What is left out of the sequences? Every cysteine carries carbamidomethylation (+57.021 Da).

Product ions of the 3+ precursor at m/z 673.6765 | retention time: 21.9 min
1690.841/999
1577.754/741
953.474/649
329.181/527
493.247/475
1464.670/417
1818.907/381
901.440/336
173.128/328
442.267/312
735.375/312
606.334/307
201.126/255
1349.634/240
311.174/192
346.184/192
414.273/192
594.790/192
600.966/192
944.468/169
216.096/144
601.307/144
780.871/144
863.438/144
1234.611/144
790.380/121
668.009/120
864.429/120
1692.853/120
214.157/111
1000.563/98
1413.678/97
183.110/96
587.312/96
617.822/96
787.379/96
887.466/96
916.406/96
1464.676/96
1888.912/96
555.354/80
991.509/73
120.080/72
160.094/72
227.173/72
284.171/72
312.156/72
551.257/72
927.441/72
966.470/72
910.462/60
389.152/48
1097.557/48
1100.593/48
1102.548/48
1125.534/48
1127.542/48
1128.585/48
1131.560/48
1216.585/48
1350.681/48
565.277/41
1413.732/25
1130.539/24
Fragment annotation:
  346.184 y3 +GNR
  493.247 y4 +F
  606.334 y5 +L
  735.375 y6 +E
  863.438 y7 +Q
  1234.611 y10 +QDK
  617.822 y10^2
  1349.634 y11 +D
  1464.670 y12 +D
  1577.754 y13 +L
  1690.841 y14 +L
  1818.907 y15 +Q
  953.474 y16^2 +S
  201.126 b2 +LS
  329.181 b3 +Q
  442.267 b4 +L
  555.354 b5 +L
  1413.678 b12
  1216.585 y10-H2O
  780.871 y13-NH3^2
  901.440 y15-NH3^2
  1888.912 y16-NH3
  944.468 y16-H2O^2
  183.110 b2-H2O
  311.174 b3-H2O
  312.156 b3-NH3
  173.128 a2
  414.273 a4
  668.009 p-NH3^3
  216.096 internal-SQ
  120.080 Imm-F
Best hit: LSQLLDDQDKQELFGNR (prob. 99%)
Modifications: none; Elemental formula: C86H139N25O31; Monoisotopic mass: 2018.0069 Da; Error: +0.4 ppm; Intensity explained: 76%; Bond coverage: 12 of 16; Order not shown by the fragments: Q8-K10, G15-R17

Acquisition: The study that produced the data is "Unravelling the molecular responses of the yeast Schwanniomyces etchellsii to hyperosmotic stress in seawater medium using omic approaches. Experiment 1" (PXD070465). Experimental condition: organism: Schwanniomyces etchellsii; strain: CECT 11406; material: yeast cells. Proteins were proteolysed with trypsin. The instrument in this experiment was TripleTOF 6600+.